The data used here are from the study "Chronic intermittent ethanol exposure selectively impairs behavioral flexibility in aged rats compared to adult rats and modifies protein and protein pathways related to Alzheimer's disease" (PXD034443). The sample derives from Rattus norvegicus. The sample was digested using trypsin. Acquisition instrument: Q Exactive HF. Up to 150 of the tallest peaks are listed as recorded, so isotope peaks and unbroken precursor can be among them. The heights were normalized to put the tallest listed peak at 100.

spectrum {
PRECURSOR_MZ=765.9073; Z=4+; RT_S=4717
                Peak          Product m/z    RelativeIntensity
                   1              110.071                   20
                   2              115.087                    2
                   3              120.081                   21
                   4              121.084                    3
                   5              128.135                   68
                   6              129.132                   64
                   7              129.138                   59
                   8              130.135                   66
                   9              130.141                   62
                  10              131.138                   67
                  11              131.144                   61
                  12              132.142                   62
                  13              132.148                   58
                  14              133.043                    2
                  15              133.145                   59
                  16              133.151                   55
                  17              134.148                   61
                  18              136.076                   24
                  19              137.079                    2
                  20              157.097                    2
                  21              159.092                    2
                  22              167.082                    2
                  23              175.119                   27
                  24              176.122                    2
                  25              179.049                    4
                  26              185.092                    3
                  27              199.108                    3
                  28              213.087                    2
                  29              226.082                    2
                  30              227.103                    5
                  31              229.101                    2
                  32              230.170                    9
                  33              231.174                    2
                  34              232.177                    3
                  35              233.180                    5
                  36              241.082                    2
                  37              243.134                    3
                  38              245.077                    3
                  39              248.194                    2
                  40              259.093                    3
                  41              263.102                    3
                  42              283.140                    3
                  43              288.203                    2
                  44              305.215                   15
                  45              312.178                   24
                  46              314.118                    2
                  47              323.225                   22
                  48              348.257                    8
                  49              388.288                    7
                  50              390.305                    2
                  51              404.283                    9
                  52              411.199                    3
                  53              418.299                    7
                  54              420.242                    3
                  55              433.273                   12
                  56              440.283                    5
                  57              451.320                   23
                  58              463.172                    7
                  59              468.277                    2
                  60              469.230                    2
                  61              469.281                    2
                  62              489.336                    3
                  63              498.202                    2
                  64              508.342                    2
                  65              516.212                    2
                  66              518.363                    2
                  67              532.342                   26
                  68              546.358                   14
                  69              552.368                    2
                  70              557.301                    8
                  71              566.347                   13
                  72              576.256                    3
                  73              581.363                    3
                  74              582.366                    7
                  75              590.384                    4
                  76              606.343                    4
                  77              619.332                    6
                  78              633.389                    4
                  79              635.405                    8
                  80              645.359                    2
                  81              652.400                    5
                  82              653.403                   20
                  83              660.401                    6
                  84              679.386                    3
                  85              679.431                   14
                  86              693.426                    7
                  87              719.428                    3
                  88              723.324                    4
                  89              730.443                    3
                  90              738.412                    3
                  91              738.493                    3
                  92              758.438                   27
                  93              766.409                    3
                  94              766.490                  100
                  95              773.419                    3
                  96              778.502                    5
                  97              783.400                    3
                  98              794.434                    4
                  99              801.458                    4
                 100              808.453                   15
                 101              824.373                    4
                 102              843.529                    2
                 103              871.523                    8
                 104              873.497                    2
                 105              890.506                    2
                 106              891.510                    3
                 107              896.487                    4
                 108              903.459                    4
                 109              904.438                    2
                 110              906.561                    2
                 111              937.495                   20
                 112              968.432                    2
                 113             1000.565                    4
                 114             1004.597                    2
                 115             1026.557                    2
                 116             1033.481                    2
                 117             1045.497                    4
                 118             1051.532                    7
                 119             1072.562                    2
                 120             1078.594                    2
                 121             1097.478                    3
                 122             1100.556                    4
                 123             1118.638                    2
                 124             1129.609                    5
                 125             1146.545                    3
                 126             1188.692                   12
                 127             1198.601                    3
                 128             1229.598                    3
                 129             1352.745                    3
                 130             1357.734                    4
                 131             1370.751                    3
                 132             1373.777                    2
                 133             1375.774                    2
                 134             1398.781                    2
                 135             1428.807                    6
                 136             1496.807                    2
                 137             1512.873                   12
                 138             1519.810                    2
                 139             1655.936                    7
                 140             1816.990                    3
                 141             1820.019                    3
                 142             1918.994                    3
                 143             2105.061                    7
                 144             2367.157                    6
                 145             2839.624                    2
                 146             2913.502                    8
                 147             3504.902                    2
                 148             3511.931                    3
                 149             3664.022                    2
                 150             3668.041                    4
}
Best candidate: [TMTpro]-VQPEIEELDPSPSM[Oxidation]PGQQVLDK[TMTpro] - 0.99
Modifications: a TMTpro tag on the N-terminus, oxidation on M14 and a TMTpro tag on K22; Intensity explained: 57%; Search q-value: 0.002; Organism: Rattus norvegicus; Neutral mass: 3059.600 Da; Order not shown by the fragments: P3-E4, L8-S11, P12-M14, P15-Q17
Peak annotations: {"128.135": "tag reporter", "129.132": "tag reporter", "129.138": "tag reporter", "130.135": "tag reporter", "130.141": "tag reporter", "131.138": "tag reporter", "131.144": "tag reporter", "132.142": "tag reporter", "132.148": "tag reporter", "133.145": "tag reporter", "133.151": "tag reporter", "134.148": "tag reporter", "283.140": "int PGQ", "305.215": "tag ion", "404.283": "b1", "411.199": "int PGQQ", "451.320": "y1", "469.230": "int PEIE", "469.281": "int QQVL", "516.212": "int PSPSM[Oxidation]", "532.342": "b2", "566.347": "y2", "679.431": "y3", "730.443": "a4", "758.438": "b4", "778.502": "y4", "843.529": "a5", "871.523": "b5", "906.561": "y5", "1000.565": "b6", "1129.609": "b7", "1188.692": "y8", "1519.810": "y11"}